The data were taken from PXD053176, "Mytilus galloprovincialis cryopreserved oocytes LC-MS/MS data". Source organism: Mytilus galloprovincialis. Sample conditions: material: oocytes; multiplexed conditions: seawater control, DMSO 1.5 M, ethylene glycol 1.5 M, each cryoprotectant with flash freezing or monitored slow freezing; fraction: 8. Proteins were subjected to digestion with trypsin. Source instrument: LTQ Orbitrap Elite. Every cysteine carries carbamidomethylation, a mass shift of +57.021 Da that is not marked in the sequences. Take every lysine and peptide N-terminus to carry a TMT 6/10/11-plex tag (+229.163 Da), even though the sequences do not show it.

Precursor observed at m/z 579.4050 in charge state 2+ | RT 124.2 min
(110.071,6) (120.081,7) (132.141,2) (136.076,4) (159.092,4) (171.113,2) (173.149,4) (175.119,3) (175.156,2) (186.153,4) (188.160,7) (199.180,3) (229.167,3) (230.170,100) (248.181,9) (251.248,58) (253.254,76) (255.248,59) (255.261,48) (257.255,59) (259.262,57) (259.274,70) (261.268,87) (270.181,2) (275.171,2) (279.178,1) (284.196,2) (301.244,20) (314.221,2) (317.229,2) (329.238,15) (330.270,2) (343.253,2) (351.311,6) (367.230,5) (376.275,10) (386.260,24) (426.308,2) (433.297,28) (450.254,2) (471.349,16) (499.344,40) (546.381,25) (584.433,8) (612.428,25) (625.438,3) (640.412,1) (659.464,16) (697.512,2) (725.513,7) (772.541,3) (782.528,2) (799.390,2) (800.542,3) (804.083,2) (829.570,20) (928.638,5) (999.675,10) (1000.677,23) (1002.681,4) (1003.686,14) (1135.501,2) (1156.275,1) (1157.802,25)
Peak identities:
| m/z | ion |
|---|---|
| 376.275 | y1 +K |
| 433.297 | y2 +G |
| 546.381 | y3 +I |
| 659.464 | y4 +I |
| 829.570 | y6 +GL |
| 329.238 | b1 +V |
| 386.260 | b2 +G |
| 499.344 | b3 +L |
| 612.428 | b4 +I |
| 725.513 | b5 +I |
| 782.528 | b6 +G |
| 301.244 | a1 |
| 471.349 | a3 |
| 584.433 | a4 |
| 697.512 | a5 |
| 1157.802 | p |
| 284.196 | int(GLI) |
| 230.170 | cleaved tag |
Matches:
- VGLIIGK: firm
Monoisotopic mass: 1156.7949 Da | Precursor mass error: +0.5 ppm | Intensity explained: 36% | Bonds covered: 6 of 6 | Protein's organism: Mytilus galloprovincialis